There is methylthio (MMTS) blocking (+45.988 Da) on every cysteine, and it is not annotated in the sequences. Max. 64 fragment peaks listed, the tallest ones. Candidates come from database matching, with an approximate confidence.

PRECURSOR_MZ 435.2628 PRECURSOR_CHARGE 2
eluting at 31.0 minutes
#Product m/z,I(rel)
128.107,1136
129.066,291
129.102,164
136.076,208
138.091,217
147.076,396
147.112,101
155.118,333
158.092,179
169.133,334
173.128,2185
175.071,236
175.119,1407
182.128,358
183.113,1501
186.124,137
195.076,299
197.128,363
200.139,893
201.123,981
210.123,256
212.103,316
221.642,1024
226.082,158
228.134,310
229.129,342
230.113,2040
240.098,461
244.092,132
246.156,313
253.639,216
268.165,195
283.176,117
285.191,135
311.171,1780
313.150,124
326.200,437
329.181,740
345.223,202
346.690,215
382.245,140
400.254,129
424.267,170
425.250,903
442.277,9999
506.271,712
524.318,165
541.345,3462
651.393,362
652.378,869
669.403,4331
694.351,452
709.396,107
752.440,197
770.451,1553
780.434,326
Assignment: VTQVPVAR
How sure: 0.99
Mods: none; Chemical formula: C38H68N12O11; Calculated monoisotopic mass: 868.5131 Da; Precursor mass error: -2.3 ppm; Bond coverage: 7 of 7; Precursor neutral mass: 868.511 Da
Fragment ions:
ion	m/z
y1-NH3	158.092
int(VP-CO)	169.133
a2	173.128
y1	175.119
b2-H2O	183.113
int(VP)	197.128
int(QV-CO)	200.139
b2	201.123
int(TQ-H2O)	212.103
y4++	221.642
int(QV)	228.134
y2-NH3	229.129
int(TQ)	230.113
y2	246.156
int(PVA)	268.165
b3-H2O	311.171
b3	329.181
y3	345.223
y4-H2O	424.267
y4-NH3	425.250
y4	442.277
y5-NH3	524.318
y5	541.345
y6-NH3	652.378
y6	669.403
y7-H2O	752.440
y7	770.451

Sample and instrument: Material from Marchantia polymorpha was analysed. Proteolysis: trypsin. Mass spectrometer: Orbitrap Exploris 480. Fragmentation method: HCD.